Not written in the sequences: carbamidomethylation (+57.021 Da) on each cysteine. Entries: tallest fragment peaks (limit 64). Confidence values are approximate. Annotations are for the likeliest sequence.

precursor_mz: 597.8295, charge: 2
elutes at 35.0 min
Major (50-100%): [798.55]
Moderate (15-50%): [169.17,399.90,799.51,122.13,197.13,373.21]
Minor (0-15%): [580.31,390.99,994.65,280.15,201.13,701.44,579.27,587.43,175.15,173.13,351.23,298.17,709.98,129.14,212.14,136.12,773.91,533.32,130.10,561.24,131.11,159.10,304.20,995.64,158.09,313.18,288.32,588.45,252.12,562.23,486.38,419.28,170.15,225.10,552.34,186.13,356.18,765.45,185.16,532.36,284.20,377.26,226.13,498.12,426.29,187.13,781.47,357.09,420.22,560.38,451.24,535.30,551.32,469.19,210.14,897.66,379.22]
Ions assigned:
m/z 175.15: y1 +R
m/z 373.21: y3 +PT
m/z 486.38: y4 +L
m/z 587.43: y5 +T
m/z 701.44: y6 +N
m/z 351.23: y6^2
m/z 798.55: y7 +P
m/z 399.90: y7^2
m/z 897.66: y8 +V
m/z 994.65: y9 +P
m/z 533.32: y10^2 +A
m/z 201.13: b2 +EA
m/z 298.17: b3 +P
m/z 158.09: y1-17
m/z 356.18: y3-17
m/z 781.47: y7-17
m/z 390.99: y7-18^2
m/z 280.15: b3-18
m/z 379.22: b4-18
m/z 173.13: a2
m/z 580.31: a6
m/z 799.51: y7+i
m/z 995.64: y9+i
Putative peptide: EAPVPNTLPTR, probability 99%
Error: +3.4 ppm; Backbone bonds with an ion: 9 of 10; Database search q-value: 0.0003; From protein: Uncharacterized protein (Tb11.01.6320, Q381W5); Position in protein: 76-86; Taxon: Trypanosoma brucei; Residues the ladder does not order: P9-T10

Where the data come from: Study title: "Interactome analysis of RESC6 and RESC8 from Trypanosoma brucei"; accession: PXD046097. The sample was taken from Trypanosoma brucei. The sample: strain: procyclic form 29-13; material: mitochondrial extract; extract: streptavidin pulldown of biotinylated proteins; genotype: RESC8-TurboID, RESC14 RNAi. Proteins were digested with trypsin. Fragmentation: HCD; instrument: Orbitrap Fusion Lumos. Fragments were measured at unit resolution, so match them within 0.5 m/z.